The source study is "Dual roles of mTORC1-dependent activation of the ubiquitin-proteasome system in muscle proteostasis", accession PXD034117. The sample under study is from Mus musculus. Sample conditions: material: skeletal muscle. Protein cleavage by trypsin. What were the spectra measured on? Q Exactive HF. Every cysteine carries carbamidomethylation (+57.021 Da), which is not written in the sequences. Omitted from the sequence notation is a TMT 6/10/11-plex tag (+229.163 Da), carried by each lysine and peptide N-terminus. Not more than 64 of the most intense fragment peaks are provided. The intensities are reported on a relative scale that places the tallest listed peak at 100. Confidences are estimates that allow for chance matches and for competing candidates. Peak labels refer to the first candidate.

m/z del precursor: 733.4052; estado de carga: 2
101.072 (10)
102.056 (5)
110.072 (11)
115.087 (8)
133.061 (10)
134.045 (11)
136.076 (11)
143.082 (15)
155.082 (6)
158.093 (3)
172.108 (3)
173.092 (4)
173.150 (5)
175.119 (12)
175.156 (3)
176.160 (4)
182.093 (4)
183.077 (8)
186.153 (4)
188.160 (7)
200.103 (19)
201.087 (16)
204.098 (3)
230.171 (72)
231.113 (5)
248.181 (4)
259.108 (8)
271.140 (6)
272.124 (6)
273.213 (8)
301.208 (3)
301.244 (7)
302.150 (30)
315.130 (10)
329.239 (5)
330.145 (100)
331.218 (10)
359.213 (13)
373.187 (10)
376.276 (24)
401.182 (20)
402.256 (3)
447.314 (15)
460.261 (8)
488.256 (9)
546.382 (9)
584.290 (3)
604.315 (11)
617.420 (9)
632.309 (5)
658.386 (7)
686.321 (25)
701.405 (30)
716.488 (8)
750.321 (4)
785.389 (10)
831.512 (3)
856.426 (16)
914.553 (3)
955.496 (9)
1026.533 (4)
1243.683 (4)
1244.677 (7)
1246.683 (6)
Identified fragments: y1 +K at 376.276; y2 +A at 447.314; y3 +V at 546.382; y4 +A at 617.420; y5 +V at 716.488; y6 +D at 831.512; b1 +E at 359.213; b2 +E at 488.256; b4 +M(+15.99)D at 750.321; y7-CH4SO at 914.553; b4-CH4SO at 686.321; b5-CH4SO at 785.389; b6-CH4SO at 856.426; b7-CH4SO at 955.496; b8-CH4SO at 1026.533; a1 at 331.218; a2 at 460.261; precursor-CH4SO++ at 701.405; E immonium at 102.056; cleaved tag at 230.171
Matches:
1. EEM(+15.99)DVAVAK	almost certain, 99%
Modified residues: oxidation on M3
Formula: C57[13C]8H110N12[15N]2O21S
Calculated monoisotopic mass: 1464.7900 Da
Matched intensity: 39%
Cleavages seen: 8 of 8
From protein: Bifunctional coenzyme A synthase (Coasy, Q9DBL7)